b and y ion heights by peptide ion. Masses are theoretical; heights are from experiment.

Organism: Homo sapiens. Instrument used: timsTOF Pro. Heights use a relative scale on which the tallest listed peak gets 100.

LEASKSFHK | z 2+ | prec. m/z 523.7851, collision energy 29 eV
1) [243.134,30] (b2)
2) [314.171,36] (b3)
3) [401.203,66] (b4)
4) [431.240,84] (y3)
5) [616.330,89] (b6)
6) [733.399,73] (y6)
7) [804.436,100] (y7)

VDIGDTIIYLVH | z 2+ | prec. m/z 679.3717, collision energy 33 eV
1) [255.145,12] (y2)
2) [328.187,27] (b3)
3) [368.229,33] (y3)
4) [385.208,43] (b4)
5) [500.235,33] (b5)
6) [531.293,68] (y4)
7) [601.283,24] (b6)
8) [644.377,100] (y5)
9) [714.367,59] (b7)
10) [757.461,51] (y6)
11) [858.508,19] (y7)
12) [973.535,32] (y8)
13) [1030.557,68] (y9)
14) [1143.641,13] (y10)
15) [1258.668,10] (y11)

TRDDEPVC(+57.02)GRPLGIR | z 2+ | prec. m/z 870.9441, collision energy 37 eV
1) [373.183,100] (b3)
2) [488.210,59] (b4)
3) [1186.527,15] (b10)
4) [1253.678,61] (y11)
5) [1368.705,56] (y12)

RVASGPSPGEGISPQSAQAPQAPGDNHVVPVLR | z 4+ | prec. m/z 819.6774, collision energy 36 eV
1) [471.267,45] (b5)
2) [484.324,100] (y4)
3) [583.393,22] (y5)
4) [598.307,58] (b13++)
5) [601.836,24] (y11++)
6) [637.354,54] (y12++)
7) [655.352,57] (b7)
8) [682.461,26] (y6)
9) [749.910,81] (y14++)
10) [785.428,45] (y15++)
11) [789.897,50] (b17++)
12) [884.976,45] (y17++)
13) [889.445,57] (b19++)
14) [933.563,56] (y8)
15) [938.469,39] (b10)
16) [995.490,19] (b11)
17) [1041.048,11] (y20++)
18) [1108.575,57] (b12)
19) [1195.607,27] (b13)
20) [1420.718,28] (b15)
21) [1569.850,12] (y15)

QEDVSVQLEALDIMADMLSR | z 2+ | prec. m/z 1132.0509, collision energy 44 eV
1) [262.151,20] (y2)
2) [472.204,10] (b4)
3) [506.276,83] (y4)
4) [559.236,52] (b5)
5) [621.302,68] (y5)
6) [658.304,100] (b6)
7) [692.340,47] (y6)
8) [786.363,22] (b7)
9) [823.380,70] (y7)
10) [899.447,21] (b8)
11) [936.464,34] (y8)
12) [1028.490,43] (b9)
13) [1051.491,46] (y9)
14) [1099.527,10] (b10)
15) [1164.575,50] (y10)
16) [1212.611,95] (b11)
17) [1235.612,50] (y11)
18) [1327.638,20] (b12)
19) [1364.655,40] (y12)
20) [1440.722,12] (b13)
21) [1477.739,26] (y13)
22) [1571.762,35] (b14)
23) [1605.797,51] (y14)

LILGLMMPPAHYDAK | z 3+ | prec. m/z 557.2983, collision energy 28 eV
1) [227.175,43] (b2)
2) [449.725,100] (y8++)
3) [496.240,20] (y4)
4) [515.245,25] (y9++)
5) [633.299,40] (y5)
6) [665.818,46] (y12++)
7) [669.359,31] (b12++)
8) [704.336,22] (y6)
9) [722.360,39] (y13++)
10) [801.389,54] (y7)
11) [898.442,63] (y8)
12) [1029.482,25] (y9)
13) [1160.523,50] (y10)

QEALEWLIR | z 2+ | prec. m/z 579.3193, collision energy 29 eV
1) [258.108,39] (b2)
2) [288.203,12] (y2)
3) [329.146,55] (b3)
4) [401.287,63] (y3)
5) [442.230,39] (b4)
6) [587.366,54] (y4)
7) [716.409,100] (y5)
8) [829.493,81] (y6)
9) [900.530,30] (y7)
10) [1029.573,6] (y8)

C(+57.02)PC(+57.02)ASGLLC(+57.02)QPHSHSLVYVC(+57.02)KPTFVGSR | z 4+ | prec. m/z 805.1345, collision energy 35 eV
1) [319.172,74] (y3)
2) [382.208,67] (y7++)
3) [418.121,55] (b3)
4) [446.256,98] (y8++)
5) [489.158,54] (b4)
6) [526.271,35] (y9++)
7) [575.805,66] (y10++)
8) [576.190,62] (b5)
9) [633.212,54] (b6)
10) [657.337,72] (y11++)
11) [666.357,32] (y6)
12) [746.296,69] (b7)
13) [763.410,94] (y7)
14) [763.413,74] (y13++)
15) [803.340,100] (b14++)
16) [806.929,38] (y14++)
17) [859.380,75] (b8)
18) [875.459,82] (y15++)
19) [891.505,54] (y8)
20) [903.398,69] (b16++)
21) [918.975,72] (y16++)
22) [952.932,40] (b17++)
23) [1019.411,27] (b9)
24) [1034.464,69] (b18++)
25) [1036.031,65] (y18++)
26) [1051.535,46] (y9)
27) [1083.998,66] (b19++)
28) [1150.604,34] (y10)
29) [1164.013,39] (b20++)
30) [1180.075,72] (y20++)
31) [1236.617,32] (y21++)
32) [1313.667,12] (y11)
33) [1412.735,26] (y12)
34) [1612.852,12] (y14)

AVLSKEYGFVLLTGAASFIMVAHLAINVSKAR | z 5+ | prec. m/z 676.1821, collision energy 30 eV
1) [461.283,30] (y4)
2) [498.263,20] (b9++)
3) [547.798,32] (b10++)
4) [590.352,51] (y11++)
5) [604.340,77] (b11++)
6) [628.366,28] (b6)
7) [639.886,18] (y12++)
8) [674.394,8] (y6)
9) [705.406,48] (y13++)
10) [761.948,44] (y14++)
11) [787.478,8] (y7)
12) [791.430,20] (b7)
13) [835.482,18] (y15++)
14) [848.451,35] (b8)
15) [858.516,17] (y8)
16) [878.998,29] (y16++)
17) [914.517,64] (y17++)
18) [950.035,32] (y18++)
19) [971.600,54] (y9)
20) [978.546,52] (y19++)
21) [995.520,34] (b9)
22) [1029.070,100] (y20++)
23) [1094.588,7] (b10)
24) [1108.659,45] (y10)
25) [1179.696,18] (y11)
26) [1207.672,20] (b11)
27) [1278.764,37] (y12)
28) [1409.805,39] (y13)

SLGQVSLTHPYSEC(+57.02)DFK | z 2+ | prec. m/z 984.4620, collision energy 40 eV
1) [485.272,17] (b5)
2) [685.388,100] (b7)
3) [923.495,75] (b9)
4) [1045.430,23] (y8)
5) [1283.536,67] (y10)

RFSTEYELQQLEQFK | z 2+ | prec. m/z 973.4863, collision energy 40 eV
1) [551.282,40] (y4)
2) [664.366,60] (y5)
3) [784.362,78] (b6)
4) [1026.489,36] (b8)
5) [1154.548,40] (b9)
6) [1162.610,71] (y9)
7) [1325.674,100] (y10)
8) [1395.690,71] (b11)
9) [1524.733,76] (b12)

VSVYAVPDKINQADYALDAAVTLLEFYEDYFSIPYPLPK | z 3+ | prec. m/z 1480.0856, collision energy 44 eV
1) [454.302,43] (y4)
2) [617.366,59] (y5)
3) [619.345,39] (b6)
4) [714.419,100] (y6)
5) [827.503,28] (y7)
6) [914.535,29] (y8)
7) [1017.513,31] (b19++)
8) [1053.031,51] (b20++)
9) [1203.119,21] (y20++)
10) [1266.173,20] (b24++)
11) [1330.695,28] (b25++)
12) [1339.693,22] (y11)
13) [1404.229,18] (b26++)
14) [1468.736,8] (y12)
15) [1469.744,18] (y25++)
16) [1485.760,21] (b27++)
17) [1500.769,8] (b14)
18) [1550.282,20] (b28++)

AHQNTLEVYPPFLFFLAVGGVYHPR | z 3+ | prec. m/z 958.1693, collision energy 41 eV
1) [272.172,36] (y2)
2) [337.162,29] (b3)
3) [409.231,26] (y3)
4) [442.741,23] (y8++)
5) [447.227,5] (b8++)
6) [451.205,18] (b4)
7) [478.259,23] (y9++)
8) [528.759,36] (b9++)
9) [534.801,27] (y10++)
10) [552.253,26] (b5)
11) [572.294,26] (y4)
12) [577.285,28] (b10++)
13) [608.335,73] (y11++)
14) [625.812,11] (b11++)
15) [665.337,28] (b6)
16) [671.362,14] (y5)
17) [681.870,24] (y12++)
18) [699.346,32] (b12++)
19) [728.384,23] (y6)
20) [738.412,5] (y13++)
21) [755.888,30] (b13++)
22) [785.405,100] (y7)
23) [794.379,25] (b7)
24) [829.422,32] (b14++)
25) [860.472,55] (y15++)
26) [884.474,61] (y8)
27) [893.448,27] (b8)
28) [902.956,17] (b15++)
29) [908.998,42] (y16++)
30) [955.511,66] (y9)
31) [959.499,27] (b16++)
32) [990.530,26] (y17++)
33) [995.017,32] (b17++)
34) [1040.064,33] (y18++)
35) [1044.551,45] (b18++)
36) [1056.511,40] (b9)
37) [1068.595,19] (y10)
38) [1073.062,39] (b19++)
39) [1104.586,32] (y19++)
40) [1153.564,21] (b10)
41) [1161.128,11] (y20++)
42) [1215.663,27] (y11)
43) [1268.673,34] (y22++)
44) [1301.168,20] (b23++)
45) [1332.702,22] (y23++)
46) [1362.732,12] (y12)
47) [1397.685,20] (b12)
48) [1475.816,15] (y13)
49) [1510.769,13] (b13)
50) [1657.837,5] (b14)